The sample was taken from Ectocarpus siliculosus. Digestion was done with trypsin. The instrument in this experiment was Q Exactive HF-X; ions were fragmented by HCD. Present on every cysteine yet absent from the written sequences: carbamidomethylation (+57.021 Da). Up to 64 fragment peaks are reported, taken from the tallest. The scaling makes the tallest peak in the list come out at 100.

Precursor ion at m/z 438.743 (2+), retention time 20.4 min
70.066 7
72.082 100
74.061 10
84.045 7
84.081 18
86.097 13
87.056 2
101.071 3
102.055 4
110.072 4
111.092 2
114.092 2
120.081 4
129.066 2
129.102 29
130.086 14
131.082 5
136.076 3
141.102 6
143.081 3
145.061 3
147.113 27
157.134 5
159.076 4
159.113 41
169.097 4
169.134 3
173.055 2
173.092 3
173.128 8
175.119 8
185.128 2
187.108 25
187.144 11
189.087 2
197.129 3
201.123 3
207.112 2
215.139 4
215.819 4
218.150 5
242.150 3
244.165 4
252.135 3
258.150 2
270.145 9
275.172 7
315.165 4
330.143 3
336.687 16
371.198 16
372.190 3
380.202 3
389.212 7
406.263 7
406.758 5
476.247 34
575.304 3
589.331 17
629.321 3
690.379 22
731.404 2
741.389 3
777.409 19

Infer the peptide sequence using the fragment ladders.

The 2+ precursor at m/z 438.743 corresponds to a neutral mass of 875.471 Da.

Take water plus a proton (19.018) as the start and read the y series from the C-terminus:
y1 147.113: +128.095 = K
y2 218.150: +71.037 = A
y3 275.172: +57.022 = G
y4 389.212: +114.040 = N
y5 476.247: +87.035 = S
y6 589.331: +113.084 = L/I
y7 690.379: +101.048 = T
y8 777.409: +87.030 = S
How far from the last y ion to MH+? 99.07 = V

VSTLSNGAK matches; calculated mass 875.471 Da. The ladders do not distinguish L from I.

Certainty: 0.99
Matched peaks: 72.082 = imm V; 74.061 = imm T; 84.081 = imm K-NH3; 86.097 = imm L/I; 87.056 = imm N; 101.071 = internal GA-CO; 129.066 = internal GA; 129.102 = y1-H2O; 130.086 = y1-NH3; 147.113 = y1; 159.113 = a2; 169.097 = b2-H2O; 187.108 = b2; 187.144 = internal TL-CO; 189.087 = internal ST; 197.129 = internal TL-H2O; 201.123 = y2-NH3; 215.139 = internal TL; 218.150 = y2; 270.145 = b3-H2O; 275.172 = y3; 315.165 = internal LSN; 330.143 = internal SNGA; 336.687 = y7-H2O(2+); 372.190 = y4-NH3; 380.202 = y8-H2O(2+); 389.212 = y4; 476.247 = y5; 589.331 = y6; 690.379 = y7; 777.409 = y8